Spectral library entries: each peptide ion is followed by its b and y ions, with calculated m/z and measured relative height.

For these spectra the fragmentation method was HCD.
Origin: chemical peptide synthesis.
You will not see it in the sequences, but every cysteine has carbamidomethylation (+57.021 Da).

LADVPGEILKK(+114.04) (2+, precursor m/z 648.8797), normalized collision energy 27
185.1284 (60) (b2)
261.1557 (30) (y1)
300.1554 (470) (b3)
389.2507 (50) (y2)
399.2238 (130) (b4)
449.7715 (170) (y7 2+)
499.3057 (40) (y8 2+)
502.3347 (40) (y3)
615.4188 (30) (y4)
744.4614 (10) (y5)
801.4828 (50) (y6)
898.5356 (1000) (y7)
908.5088 (10) (b9)
997.6041 (20) (y8)
1112.6310 (40) (y9)
1183.6681 (10) (y10)

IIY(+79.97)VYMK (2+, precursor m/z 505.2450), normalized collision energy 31
147.1128 (140) (y1)
227.1754 (110) (b2)
278.1533 (170) (y2)
441.2166 (230) (y3)
448.7030 (110) (y6 2+)
470.2051 (100) (b3)
540.2850 (120) (y4)
569.2735 (70) (b4)
732.3368 (20) (b5)
783.3147 (1000) (y5)
896.3987 (590) (y6)

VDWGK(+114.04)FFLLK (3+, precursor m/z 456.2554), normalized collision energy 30
147.1128 (750) (y1)
215.1026 (600) (b2)
260.1969 (680) (y2)
373.2809 (430) (y3)
455.2815 (310) (y6 2+)
483.7922 (200) (y7 2+)
520.3494 (560) (y4)
576.8318 (260) (y8 2+)
667.4178 (1000) (y5)
909.5557 (500) (y6)
966.5771 (940) (y7)

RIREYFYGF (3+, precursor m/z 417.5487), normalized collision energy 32
166.0863 (1000) (y1)
213.6504 (30) (b3 2+)
223.1077 (190) (y2)
270.1924 (40) (b2)
278.1717 (230) (b4 2+)
359.7034 (300) (b5 2+)
433.2376 (580) (b6 2+)
514.7692 (320) (b7 2+)
543.2800 (540) (b8 2+)
718.3995 (30) (b5)
865.4679 (70) (b6)

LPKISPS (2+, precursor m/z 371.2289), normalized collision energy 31
106.0499 (20) (y1)
203.1026 (1000) (y2)
211.1441 (60) (b2)
270.1812 (160) (b5 2+)
290.1347 (390) (y3)
314.6869 (660) (y6 2+)
318.7076 (20) (b6 2+)
339.2391 (820) (b3)
403.2187 (50) (y4)
452.3231 (60) (b4)
531.3137 (380) (y5)
539.3552 (210) (b5)
628.3665 (920) (y6)

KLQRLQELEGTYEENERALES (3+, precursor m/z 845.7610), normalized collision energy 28
106.0499 (140) (y1)
235.0925 (150) (y2)
242.1863 (60) (b2)
348.1765 (50) (y3)
370.2449 (60) (b3)
384.2480 (150) (b6 2+)
448.7693 (530) (b7 2+)
505.3113 (720) (b8 2+)
526.3460 (90) (b4)
538.7463 (30) (y9 2+)
569.8326 (1000) (b9 2+)
575.3148 (230) (y5)
598.3433 (510) (b10 2+)
620.2780 (60) (y10 2+)
639.4301 (100) (b5)
648.8671 (900) (b11 2+)
704.3574 (180) (y6)
730.3988 (770) (b12 2+)
767.4886 (190) (b6)
794.9201 (510) (b13 2+)
818.4003 (530) (y7)
859.4414 (190) (b14 2+)
896.5312 (290) (b7)
916.4629 (70) (b15 2+)
947.4429 (770) (y8)
980.9842 (60) (b16 2+)
1005.4686 (40) (y17 2+)
1009.6153 (220) (b8)
1059.0347 (170) (b17 2+)
1076.4855 (860) (y9)
1083.5190 (50) (y18 2+)
1094.5532 (220) (b18 2+)
1138.6578 (270) (b9)
1147.5483 (160) (y19 2+)
1151.0953 (440) (b19 2+)
1195.6793 (130) (b10)
1204.0905 (240) (y20 2+)
1215.6166 (130) (b20 2+)
1239.5488 (430) (y10)
1296.7271 (110) (b11)
1340.5964 (80) (y11)
1397.6179 (210) (y12)

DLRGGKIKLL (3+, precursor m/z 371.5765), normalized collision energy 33
132.1019 (1000) (y1)
193.1133 (30) (b3 2+)
229.1183 (91) (b2)
243.6861 (30) (y4 2+)
245.1860 (222) (y2)
307.7336 (20) (y5 2+)
314.1823 (61) (b6 2+)
336.2444 (20) (y6 2+)
364.7551 (30) (y7 2+)
370.7243 (172) (b7 2+)
373.2809 (394) (y3)
385.2194 (172) (b3)
434.7718 (565) (b8 2+)
442.2408 (61) (b4)
442.8056 (303) (y8 2+)
486.3650 (121) (y4)
491.3138 (212) (b9 2+)
499.2623 (323) (b5)
499.3477 (61) (y9 2+)
614.4600 (10) (y5)
627.3573 (576) (b6)
740.4413 (333) (b7)
868.5363 (30) (b8)

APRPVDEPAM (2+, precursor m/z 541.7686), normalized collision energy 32
150.0583 (210) (y1)
169.0972 (180) (b2)
221.0954 (60) (y2)
318.1482 (240) (y3)
318.6768 (40) (b6 2+)
325.1983 (60) (b3)
383.1981 (100) (b7 2+)
431.7245 (140) (b8 2+)
447.1908 (20) (y4)
467.2431 (40) (b9 2+)
521.3195 (40) (b5)
636.3464 (340) (b6)
765.3890 (1000) (b7)
862.4418 (20) (b8)
933.4789 (270) (b9)

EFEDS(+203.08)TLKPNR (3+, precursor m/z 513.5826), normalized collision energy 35
175.1190 (130) (y1)
257.6584 (10) (y4 2+)
277.1183 (80) (b2)
289.1619 (30) (y2)
314.2005 (10) (y5 2+)
364.7243 (40) (y6 2+)
386.2146 (1000) (y3)
514.3096 (430) (y4)
521.1878 (10) (b4)
627.3937 (260) (y5)
728.4413 (160) (y6)

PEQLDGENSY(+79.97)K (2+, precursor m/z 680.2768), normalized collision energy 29
147.1128 (130) (y1)
227.1026 (740) (b2)
355.1612 (860) (b3)
390.1425 (130) (y2)
468.2453 (220) (b4)
477.1745 (160) (y3)
567.2292 (70) (y9 2+)
583.2722 (440) (b5)
591.2174 (260) (y4)
640.2937 (90) (b6)
720.2600 (50) (y5)
769.3363 (90) (b7)
777.2815 (820) (y6)
883.3792 (40) (b8)
892.3084 (1000) (y7)
970.4113 (20) (b9)
1005.3925 (830) (y8)
1133.4510 (230) (y9)
1262.4937 (280) (y10)

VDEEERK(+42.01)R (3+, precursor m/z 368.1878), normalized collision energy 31
175.1190 (170) (y1)
215.1026 (20) (b2)
251.1664 (100) (y3 2+)
315.6877 (150) (y4 2+)
345.2245 (30) (y2)
380.2090 (100) (y5 2+)
444.7303 (440) (y6 2+)
502.2438 (1000) (y7 2+)

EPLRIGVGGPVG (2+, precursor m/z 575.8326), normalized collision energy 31
227.1026 (26) (b2)
272.1605 (710) (y3)
329.1819 (184) (y4)
386.2034 (132) (y5)
440.2560 (184) (b9 2+)
488.7823 (211) (b10 2+)
496.2878 (105) (b4)
511.3113 (53) (y11 2+)
538.3166 (26) (b11 2+)
542.2933 (105) (y7)
609.3719 (53) (b5)
655.3774 (79) (y8)
666.3933 (79) (b6)
765.4617 (158) (b7)
811.4785 (158) (y9)
822.4832 (132) (b8)
879.5047 (1000) (b9)
924.5625 (79) (y10)

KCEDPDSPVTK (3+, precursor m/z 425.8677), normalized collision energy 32
147.1128 (200) (y1)
222.6445 (270) (y4 2+)
248.1605 (540) (y2)
267.1049 (40) (b4 2+)
289.1329 (110) (b2)
315.6312 (30) (b5 2+)
347.2289 (170) (y3)
372.2003 (90) (y7 2+)
418.1755 (140) (b3)
444.2816 (430) (y4)
531.3137 (330) (y5)
533.2025 (1000) (b4)
630.2552 (50) (b5)
646.3406 (170) (y6)
743.3934 (30) (y7)
745.2821 (230) (b6)
832.3141 (30) (b7)

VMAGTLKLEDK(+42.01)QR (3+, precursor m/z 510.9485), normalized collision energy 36
175.1190 (110) (y1)
231.1162 (200) (b2)
302.1533 (10) (b3)
303.1775 (40) (y2)
473.2831 (370) (y3)
479.7694 (250) (y7 2+)
536.3115 (80) (y8 2+)
586.8353 (40) (y9 2+)
588.3100 (260) (y4)
615.3461 (150) (y10 2+)
650.8646 (360) (y11 2+)
716.3848 (150) (y12 2+)
717.3526 (550) (y5)
830.4366 (1000) (y6)
958.5316 (500) (y7)
1071.6157 (90) (y8)
1172.6633 (10) (y9)
1229.6848 (20) (y10)